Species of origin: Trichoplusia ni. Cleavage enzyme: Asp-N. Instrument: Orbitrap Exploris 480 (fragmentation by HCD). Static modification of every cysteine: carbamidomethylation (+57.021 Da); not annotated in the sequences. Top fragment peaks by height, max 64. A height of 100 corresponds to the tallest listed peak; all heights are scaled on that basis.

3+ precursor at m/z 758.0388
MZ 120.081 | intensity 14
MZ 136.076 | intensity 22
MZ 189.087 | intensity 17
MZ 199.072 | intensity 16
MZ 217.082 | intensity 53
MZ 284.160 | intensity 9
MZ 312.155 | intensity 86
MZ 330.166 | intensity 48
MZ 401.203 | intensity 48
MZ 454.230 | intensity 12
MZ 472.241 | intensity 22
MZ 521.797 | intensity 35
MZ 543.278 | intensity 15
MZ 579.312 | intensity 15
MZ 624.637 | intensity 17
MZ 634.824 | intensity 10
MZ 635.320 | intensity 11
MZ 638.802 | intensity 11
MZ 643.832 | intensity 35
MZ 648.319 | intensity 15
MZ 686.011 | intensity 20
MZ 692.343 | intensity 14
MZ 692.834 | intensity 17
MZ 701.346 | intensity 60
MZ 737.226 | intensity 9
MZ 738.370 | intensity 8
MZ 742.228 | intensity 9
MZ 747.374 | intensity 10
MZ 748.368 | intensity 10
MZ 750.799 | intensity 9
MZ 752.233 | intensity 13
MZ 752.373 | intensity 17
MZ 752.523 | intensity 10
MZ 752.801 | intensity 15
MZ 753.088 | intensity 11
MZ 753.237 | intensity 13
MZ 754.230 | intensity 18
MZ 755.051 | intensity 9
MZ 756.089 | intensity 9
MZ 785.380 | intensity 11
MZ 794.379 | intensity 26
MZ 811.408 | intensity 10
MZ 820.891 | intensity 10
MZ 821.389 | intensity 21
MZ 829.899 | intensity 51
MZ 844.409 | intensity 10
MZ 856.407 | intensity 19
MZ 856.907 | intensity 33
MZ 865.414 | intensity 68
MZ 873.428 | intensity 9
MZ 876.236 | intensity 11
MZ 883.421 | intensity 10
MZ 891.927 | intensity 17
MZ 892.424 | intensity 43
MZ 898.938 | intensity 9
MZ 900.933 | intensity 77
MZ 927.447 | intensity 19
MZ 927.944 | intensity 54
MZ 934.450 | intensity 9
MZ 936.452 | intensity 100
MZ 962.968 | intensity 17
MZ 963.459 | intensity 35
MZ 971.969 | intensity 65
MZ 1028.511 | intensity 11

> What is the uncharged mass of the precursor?
2271.095 Da, from (m/z − 1.00728) × 3.

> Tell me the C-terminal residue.
The residue is glycine (G).

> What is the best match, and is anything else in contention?
DTLAAAAAADDEDLERARNARG
Conf.: 0.99

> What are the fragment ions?
936.45 y18 2+, 312.16 b3-H2O, 900.93 y17 2+, 865.41 y16 2+, 971.97 y19 2+, 701.35 y12 2+, 927.94 y18-NH3 2+, 217.08 b2, 829.90 y15 2+, 330.17 b3, 401.20 b4, 892.42 y17-NH3 2+, 643.83 y11 2+, 963.46 y19-NH3 2+, 521.80 y9 2+, 856.91 y16-NH3 2+, 794.38 y14 2+, 472.24 b5, 821.39 y15-NH3 2+, 686.01 y20 3+, 927.45 y18-H2O 2+, 856.41 y16-H2O 2+, 692.83 y12-NH3 2+, 189.09 a2, 962.97 y19-H2O 2+, 891.93 y17-H2O 2+, 199.07 b2-H2O, 648.32 y19 3+, 579.31 y10 2+, 543.28 b6, 692.34 y12-H2O 2+, 454.23 b5-H2O, 785.38 y14-H2O 2+, 635.32 y11-NH3 2+, 1028.51 y20 2+, 820.89 y15-H2O 2+, 634.82 y11-H2O 2+